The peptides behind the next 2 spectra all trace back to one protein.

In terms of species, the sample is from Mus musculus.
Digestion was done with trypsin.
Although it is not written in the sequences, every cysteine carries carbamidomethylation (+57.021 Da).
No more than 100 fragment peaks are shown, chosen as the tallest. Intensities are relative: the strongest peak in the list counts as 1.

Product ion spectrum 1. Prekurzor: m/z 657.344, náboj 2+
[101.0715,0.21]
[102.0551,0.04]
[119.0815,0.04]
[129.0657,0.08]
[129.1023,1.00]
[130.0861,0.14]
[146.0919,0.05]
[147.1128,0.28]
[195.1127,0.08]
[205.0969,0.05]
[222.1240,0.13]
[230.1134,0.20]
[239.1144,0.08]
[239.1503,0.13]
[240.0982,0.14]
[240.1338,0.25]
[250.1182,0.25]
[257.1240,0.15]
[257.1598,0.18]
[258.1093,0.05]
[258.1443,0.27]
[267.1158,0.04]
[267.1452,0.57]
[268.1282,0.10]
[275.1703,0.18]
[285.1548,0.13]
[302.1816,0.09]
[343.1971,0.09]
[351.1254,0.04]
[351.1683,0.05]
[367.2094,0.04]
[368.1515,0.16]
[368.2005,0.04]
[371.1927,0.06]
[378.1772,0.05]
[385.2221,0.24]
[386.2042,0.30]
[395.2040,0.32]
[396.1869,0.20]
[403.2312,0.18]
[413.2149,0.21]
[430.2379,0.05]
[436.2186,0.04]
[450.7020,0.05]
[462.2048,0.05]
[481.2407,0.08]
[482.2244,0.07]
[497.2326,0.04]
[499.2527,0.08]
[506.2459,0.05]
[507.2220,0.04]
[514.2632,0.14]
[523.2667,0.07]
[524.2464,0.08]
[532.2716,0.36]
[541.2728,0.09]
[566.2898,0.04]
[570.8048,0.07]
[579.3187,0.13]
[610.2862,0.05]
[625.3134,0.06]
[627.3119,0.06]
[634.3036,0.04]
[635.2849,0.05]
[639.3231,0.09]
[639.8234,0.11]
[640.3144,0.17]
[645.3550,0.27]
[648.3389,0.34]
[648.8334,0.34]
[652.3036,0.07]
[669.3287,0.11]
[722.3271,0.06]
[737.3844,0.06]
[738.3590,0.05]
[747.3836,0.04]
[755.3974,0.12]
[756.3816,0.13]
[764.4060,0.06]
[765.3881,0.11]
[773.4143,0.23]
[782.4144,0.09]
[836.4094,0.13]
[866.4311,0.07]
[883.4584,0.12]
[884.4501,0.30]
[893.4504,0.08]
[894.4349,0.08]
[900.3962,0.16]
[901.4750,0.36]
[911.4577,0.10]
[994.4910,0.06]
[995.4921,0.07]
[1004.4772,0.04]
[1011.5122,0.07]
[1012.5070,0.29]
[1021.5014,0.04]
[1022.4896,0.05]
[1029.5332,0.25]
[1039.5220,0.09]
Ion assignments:
101.0715	Q immonium
102.0551	E immonium
129.0657	a1
129.1023	y1-H2O
130.0861	y1-NH3
147.1128	y1
230.1134	int(EQ-CO)
240.0982	int(EQ-H2O)
257.1240	int(QQ)
257.1598	a2
258.1093	int(EQ)
258.1443	y2-NH3
267.1452	b2-H2O
268.1282	b2-NH3
275.1703	y2
285.1548	b2
371.1927	int(QLE)
385.2221	a3
386.2042	y3-NH3
395.2040	b3-H2O
396.1869	b3-NH3
403.2312	y3
413.2149	b3
499.2527	int(QQLE)
514.2632	y4-H2O
523.2667	b4-H2O
524.2464	b4-NH3
532.2716	y4
541.2728	b4
570.8048	y9-NH3++
579.3187	y9++
645.3550	y5
648.3389	prec-H2O++
648.8334	prec-NH3++
652.3036	b5-NH3
669.3287	b5
755.3974	y6-H2O
756.3816	y6-NH3
764.4060	b6-H2O
765.3881	b6-NH3
773.4143	y6
782.4144	b6
883.4584	y7-H2O
884.4501	y7-NH3
893.4504	b7-H2O
894.4349	b7-NH3
901.4750	y7
911.4577	b7
1011.5122	y8-H2O
1012.5070	y8-NH3
1021.5014	b8-H2O
1022.4896	b8-NH3
1029.5332	y8
1039.5220	b8
Best candidate: [+27.9949]-QKQQQLEQQK (good, 85%)

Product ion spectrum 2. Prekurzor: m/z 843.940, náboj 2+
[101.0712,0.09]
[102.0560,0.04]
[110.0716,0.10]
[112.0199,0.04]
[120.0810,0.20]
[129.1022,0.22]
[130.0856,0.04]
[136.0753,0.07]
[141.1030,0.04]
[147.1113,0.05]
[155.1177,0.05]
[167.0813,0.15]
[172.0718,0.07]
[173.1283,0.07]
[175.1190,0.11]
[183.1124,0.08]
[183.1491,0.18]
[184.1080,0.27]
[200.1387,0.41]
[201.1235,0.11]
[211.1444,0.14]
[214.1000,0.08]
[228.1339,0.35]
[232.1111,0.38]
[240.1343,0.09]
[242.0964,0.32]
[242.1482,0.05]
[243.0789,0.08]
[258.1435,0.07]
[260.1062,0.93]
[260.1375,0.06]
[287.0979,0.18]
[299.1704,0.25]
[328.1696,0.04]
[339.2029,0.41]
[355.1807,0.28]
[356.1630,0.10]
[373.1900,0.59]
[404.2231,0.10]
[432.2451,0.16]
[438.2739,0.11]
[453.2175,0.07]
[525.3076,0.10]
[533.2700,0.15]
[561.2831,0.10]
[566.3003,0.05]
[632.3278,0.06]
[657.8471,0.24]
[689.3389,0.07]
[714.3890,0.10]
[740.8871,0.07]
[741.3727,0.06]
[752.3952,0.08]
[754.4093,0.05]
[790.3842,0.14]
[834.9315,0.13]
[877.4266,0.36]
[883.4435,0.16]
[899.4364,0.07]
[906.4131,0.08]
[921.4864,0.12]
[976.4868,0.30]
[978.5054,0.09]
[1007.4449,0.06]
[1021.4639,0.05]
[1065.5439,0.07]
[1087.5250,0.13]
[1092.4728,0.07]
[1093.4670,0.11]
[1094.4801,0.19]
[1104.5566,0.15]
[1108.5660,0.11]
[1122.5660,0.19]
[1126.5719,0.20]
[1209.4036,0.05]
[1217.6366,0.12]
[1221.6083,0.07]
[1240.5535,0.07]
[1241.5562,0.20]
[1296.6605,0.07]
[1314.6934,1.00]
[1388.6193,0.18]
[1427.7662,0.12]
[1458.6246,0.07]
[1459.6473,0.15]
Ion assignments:
101.0712	a1
102.0560	E immonium
183.1491	int(IP-CO)
200.1387	int(QV-CO)
211.1444	int(IP)
228.1339	int(QV)
232.1111	a2
240.1343	int(EK-H2O)
242.0964	b2-H2O
242.1482	int(LQ)
243.0789	b2-NH3
258.1435	int(EK)
260.1062	b2
339.2029	int(PLQ)
355.1807	b3-H2O
356.1630	b3-NH3
373.1900	b3
432.2451	y4
453.2175	b4-NH3
561.2831	y5
566.3003	b5-NH3
657.8471	y12++
689.3389	y6
714.3890	y13++
740.8871	b13-H2O++
741.3727	b13-NH3++
790.3842	y7
834.9315	prec-H2O++
877.4266	y8
976.4868	y9
1087.5250	y10-NH3
1104.5566	y10
1108.5660	b10-H2O
1126.5719	b10
1217.6366	y11
1296.6605	y12-H2O
1314.6934	y12
1427.7662	y13
Best candidate: QMIPLQVSTQEKN[+0.9840]GL (good, 95%)

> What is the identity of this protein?
Solute carrier family 22 member 6 (Slc22a6, Q8VC69).

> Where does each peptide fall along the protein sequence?
QKQQQLEQQK (521-530), QMIPLQVSTQEKNGL (531-545).

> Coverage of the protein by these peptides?
Coverage by residue: 25 of 545 (5%).